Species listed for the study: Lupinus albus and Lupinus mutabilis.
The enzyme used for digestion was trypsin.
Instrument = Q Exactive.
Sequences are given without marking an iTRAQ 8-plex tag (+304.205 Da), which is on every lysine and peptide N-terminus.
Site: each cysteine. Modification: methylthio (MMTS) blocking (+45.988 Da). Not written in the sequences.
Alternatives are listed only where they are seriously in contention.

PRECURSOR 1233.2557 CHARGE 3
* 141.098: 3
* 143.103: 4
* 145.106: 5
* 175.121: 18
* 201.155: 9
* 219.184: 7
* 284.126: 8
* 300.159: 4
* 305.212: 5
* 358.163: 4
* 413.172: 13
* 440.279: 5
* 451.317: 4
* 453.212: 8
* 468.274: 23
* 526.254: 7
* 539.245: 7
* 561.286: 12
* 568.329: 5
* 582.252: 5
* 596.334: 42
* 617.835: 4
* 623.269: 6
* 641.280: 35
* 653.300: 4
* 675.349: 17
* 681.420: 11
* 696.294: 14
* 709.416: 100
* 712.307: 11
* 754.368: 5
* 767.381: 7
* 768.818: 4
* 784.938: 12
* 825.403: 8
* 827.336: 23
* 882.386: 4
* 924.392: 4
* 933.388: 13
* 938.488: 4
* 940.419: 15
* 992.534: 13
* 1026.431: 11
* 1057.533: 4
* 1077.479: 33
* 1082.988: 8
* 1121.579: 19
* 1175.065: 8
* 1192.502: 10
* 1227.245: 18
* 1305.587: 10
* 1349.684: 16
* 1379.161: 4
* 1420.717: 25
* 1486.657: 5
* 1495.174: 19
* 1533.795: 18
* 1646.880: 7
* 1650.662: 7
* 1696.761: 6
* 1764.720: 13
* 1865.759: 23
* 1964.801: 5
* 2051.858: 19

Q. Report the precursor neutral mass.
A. With 1.00728 as the proton mass, (m/z − 1.00728) × 3 = 3696.745 Da.

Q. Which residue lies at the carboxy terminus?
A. R, that is, arginine.

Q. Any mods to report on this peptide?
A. No, none to report.

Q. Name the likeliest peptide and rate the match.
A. {"YQLPGEELDALISVTNDDDLDHLMNEYDR": "99%"}

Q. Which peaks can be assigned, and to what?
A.
m/z 175.121: y1
m/z 284.126: int PGE
m/z 305.212: intact tag
m/z 358.163: int ELD
m/z 440.279: a1
m/z 453.212: y3
m/z 468.274: b1
m/z 526.254: int PGEEL
m/z 539.245: y8(2+)
m/z 582.252: y4
m/z 596.334: b2
m/z 641.280: int PGEELD
m/z 653.300: y10(2+)
m/z 681.420: a3
m/z 696.294: y5
m/z 709.416: b3
m/z 827.336: y6
m/z 924.392: y15-H2O(2+)
m/z 933.388: y15(2+)
m/z 940.419: y7
m/z 992.534: b6
m/z 1026.431: y17(2+)
m/z 1077.479: y8
m/z 1082.988: y18(2+)
m/z 1121.579: b7
m/z 1192.502: y9
m/z 1227.245: p-H2O(3+)
m/z 1305.587: y10
m/z 1349.684: b9
m/z 1420.717: b10
m/z 1486.657: y26-NH3(2+)
m/z 1495.174: y26(2+)
m/z 1533.795: b11
m/z 1646.880: b12
m/z 1650.662: y13
m/z 1764.720: y14
m/z 1865.759: y15
m/z 1964.801: y16
m/z 2051.858: y17